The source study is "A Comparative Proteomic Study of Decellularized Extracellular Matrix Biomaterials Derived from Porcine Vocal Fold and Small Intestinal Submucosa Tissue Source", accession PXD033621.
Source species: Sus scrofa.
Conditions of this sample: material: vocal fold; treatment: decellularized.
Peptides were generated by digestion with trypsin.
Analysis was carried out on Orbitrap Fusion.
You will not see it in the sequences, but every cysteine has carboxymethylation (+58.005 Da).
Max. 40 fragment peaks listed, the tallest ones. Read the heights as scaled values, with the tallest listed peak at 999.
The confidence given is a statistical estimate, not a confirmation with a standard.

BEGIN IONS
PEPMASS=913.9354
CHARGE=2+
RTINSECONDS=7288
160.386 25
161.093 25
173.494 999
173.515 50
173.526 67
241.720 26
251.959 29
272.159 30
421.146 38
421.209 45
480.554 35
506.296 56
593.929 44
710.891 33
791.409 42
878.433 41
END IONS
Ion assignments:
161.093: y2
272.159: b3
791.409: b7
Peptide call: LASYVAWIDGVM(+15.99)ADSAAA, toss-up
Observed mass: 1825.856 Da